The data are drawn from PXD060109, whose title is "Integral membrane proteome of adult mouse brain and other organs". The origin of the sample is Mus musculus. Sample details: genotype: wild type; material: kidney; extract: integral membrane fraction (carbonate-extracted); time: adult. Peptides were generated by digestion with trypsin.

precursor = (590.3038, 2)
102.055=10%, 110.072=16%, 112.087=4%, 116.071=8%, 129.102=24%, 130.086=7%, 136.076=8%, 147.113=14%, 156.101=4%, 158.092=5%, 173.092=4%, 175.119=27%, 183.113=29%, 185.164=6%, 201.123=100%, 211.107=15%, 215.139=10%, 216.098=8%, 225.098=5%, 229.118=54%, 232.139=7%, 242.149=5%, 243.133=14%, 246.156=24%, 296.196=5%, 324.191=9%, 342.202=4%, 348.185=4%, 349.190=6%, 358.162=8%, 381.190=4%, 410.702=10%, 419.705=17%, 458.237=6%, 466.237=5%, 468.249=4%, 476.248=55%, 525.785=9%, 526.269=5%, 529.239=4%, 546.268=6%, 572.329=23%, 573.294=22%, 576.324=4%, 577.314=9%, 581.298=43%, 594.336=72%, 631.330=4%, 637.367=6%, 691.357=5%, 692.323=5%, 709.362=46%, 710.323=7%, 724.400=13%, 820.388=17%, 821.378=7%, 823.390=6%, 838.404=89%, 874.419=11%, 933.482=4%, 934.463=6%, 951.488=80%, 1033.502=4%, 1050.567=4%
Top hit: EVIEDQRYK - firm
Elemental formula: C51H82N14O18; Monoisotopic mass: 1178.5932 Da; Precursor error: -0.1 ppm; Matched intensity: 73%; Bond coverage: 6 of 8; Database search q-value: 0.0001; Protein match: UDP-glucuronosyltransferase 3A1 (Ugt3a1, Q3UP75); Protein positions: 426-434; Neutral mass: 1178.593 Da; Residues whose order the peaks leave open: Q6-Y8
Identified fragments: 147.113 y1; 594.336 y4; 709.362 y5; 838.404 y6; 419.705 y6²⁺; 951.488 y7; 476.248 y7²⁺; 1050.567 y8; 525.785 y8²⁺; 229.118 b2; 342.202 b3; 1033.502 b8; 129.102 y1-H2O; 130.086 y1-NH3; 576.324 y4-H2O; 577.314 y4-NH3; 691.357 y5-H2O; 820.388 y6-H2O; 821.378 y6-NH3; 410.702 y6-H2O²⁺; 933.482 y7-H2O; 934.463 y7-NH3; 211.107 b2-H2O; 324.191 b3-H2O; 102.055 a1; 201.123 a2; 581.298 p-H2O²⁺; 215.139 IE-CO internal; 243.133 IE internal; 358.162 IED internal; 529.239 EDQR internal; 112.087 immonium R-NH3; 136.076 immonium Y